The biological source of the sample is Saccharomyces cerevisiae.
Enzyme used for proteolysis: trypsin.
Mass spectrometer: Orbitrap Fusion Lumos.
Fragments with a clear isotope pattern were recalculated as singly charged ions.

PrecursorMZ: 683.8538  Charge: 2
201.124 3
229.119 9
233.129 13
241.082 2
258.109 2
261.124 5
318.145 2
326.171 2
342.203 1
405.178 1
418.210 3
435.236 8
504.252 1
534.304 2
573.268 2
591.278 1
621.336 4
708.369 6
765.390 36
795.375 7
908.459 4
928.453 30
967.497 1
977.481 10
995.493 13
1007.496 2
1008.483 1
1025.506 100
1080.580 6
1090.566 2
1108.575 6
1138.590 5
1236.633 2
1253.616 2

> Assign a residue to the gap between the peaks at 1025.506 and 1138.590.
gap=113.084; residue=leucine or isoleucine (L/I); residue mass=113.084

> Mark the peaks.
435.236 -> y3; 534.304 -> y4; 621.336 -> y5; 708.369 -> y6; 765.390 -> y7; 928.453 -> y8; 1025.506 -> y9; 1138.590 -> y10; 1253.616 -> y11; 229.119 -> b2; 342.203 -> b3; 418.210 -> y3-NH3; 1007.496 -> y9-H2O; 1008.483 -> y9-NH3; 504.252 -> y9-H2O++; 201.124 -> a2; 233.129 -> internal PY-CO; 261.124 -> internal PY; 318.145 -> internal PYG; 326.171 -> internal DIP; 405.178 -> internal PYGS; 591.278 -> internal PYGSSV

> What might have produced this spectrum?
LDIPYGSSVPYR (99%)

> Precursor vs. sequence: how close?
The error is +0.1 ppm relative to the theoretical m/z of 683.8537.

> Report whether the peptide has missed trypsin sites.
The peptide contains none.

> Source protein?
Probable mannosyltransferase KTR3 (KTR3, P38130), residues 176 to 187.